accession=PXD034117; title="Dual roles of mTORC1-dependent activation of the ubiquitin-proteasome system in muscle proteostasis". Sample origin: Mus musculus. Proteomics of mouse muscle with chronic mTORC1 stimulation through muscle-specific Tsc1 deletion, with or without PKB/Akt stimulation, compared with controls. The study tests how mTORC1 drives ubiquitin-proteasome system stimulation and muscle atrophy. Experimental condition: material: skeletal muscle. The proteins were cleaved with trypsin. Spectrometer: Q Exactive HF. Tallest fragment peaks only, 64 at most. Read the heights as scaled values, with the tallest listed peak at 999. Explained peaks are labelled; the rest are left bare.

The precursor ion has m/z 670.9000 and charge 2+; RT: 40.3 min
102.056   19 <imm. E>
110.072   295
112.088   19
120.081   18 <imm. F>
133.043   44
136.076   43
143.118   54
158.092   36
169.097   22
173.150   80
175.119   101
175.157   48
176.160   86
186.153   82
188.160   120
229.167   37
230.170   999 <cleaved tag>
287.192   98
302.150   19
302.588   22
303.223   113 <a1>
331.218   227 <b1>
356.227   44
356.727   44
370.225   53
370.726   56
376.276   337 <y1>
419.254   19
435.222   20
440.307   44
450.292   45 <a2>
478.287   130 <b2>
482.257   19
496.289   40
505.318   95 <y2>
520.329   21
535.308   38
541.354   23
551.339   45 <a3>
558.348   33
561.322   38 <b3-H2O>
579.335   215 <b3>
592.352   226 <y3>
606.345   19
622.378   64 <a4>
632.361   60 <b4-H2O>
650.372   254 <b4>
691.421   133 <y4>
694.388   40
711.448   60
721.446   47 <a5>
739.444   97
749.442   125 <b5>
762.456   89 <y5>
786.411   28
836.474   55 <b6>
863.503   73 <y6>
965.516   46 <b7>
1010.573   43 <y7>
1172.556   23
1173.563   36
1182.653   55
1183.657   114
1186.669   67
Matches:
* [TMT6plex]-TFTAVSEK[TMT6plex] (confidence 99%)
Modifications: a TMT 6/10/11-plex tag on the N-terminus and a TMT 6/10/11-plex tag on K8 | Calculated monoisotopic mass: 1339.7753 Da | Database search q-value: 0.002 | Protein: Bleomycin hydrolase (Blmh, Q8R016) | Protein positions: 375-382 | Taxon: Mus musculus | Observed mass: 1339.785 Da | Cleavage: one end was not made by the enzyme | Residues whose order the peaks leave open: none